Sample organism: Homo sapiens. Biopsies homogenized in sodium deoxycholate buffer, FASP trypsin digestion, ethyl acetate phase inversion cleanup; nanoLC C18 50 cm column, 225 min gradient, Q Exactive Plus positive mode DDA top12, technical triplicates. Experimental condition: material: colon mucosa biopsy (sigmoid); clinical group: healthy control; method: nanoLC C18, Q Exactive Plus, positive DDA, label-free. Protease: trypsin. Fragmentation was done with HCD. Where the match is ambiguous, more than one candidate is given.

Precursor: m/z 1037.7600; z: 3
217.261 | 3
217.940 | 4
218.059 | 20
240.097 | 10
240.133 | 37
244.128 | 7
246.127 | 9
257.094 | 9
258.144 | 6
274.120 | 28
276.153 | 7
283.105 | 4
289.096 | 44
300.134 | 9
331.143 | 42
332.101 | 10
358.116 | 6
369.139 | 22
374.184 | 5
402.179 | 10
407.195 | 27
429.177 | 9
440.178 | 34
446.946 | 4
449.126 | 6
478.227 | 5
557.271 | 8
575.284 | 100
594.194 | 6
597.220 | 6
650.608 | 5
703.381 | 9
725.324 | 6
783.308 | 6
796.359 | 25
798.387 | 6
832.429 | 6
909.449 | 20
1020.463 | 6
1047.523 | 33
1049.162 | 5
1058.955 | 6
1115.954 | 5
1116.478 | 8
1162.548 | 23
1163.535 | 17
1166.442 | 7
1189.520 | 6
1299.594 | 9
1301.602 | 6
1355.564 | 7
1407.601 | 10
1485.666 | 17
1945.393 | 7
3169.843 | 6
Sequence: LC(+57.02)GAC(+57.02)GNFDGDQTNDWHDSQEKPAMEK selected as M+1, fairly high, 85%
Modifications: carbamidomethylation on C2 and carbamidomethylation on C5 | Theoretical neutral mass: 3109.2600 Da | Species: Homo sapiens
Fragment matches: int. C(+57.02)G at 218.06; a_2 at 246.13; y_2-18 at 258.14; b_2 at 274.12; y_2 at 276.15; int. C(+57.02)GA at 289.10; int. PAM at 300.13; b_3 at 331.14; int. C(+57.02)GN at 332.10; a_4 at 374.18; b_4 at 402.18; y_3 at 407.20; int. PAME at 429.18; int. C(+57.02)GAC(+57.02) at 449.13; y_4 at 478.23; y_5-18 at 557.27; y_5 at 575.28; y_6 at 703.38; y_7 at 832.43; y_9 at 1047.52; y_19(2+) at 1115.95; y_10 at 1162.55; y_20(2+) at 1189.52; y_11 at 1299.59; y_12 at 1485.67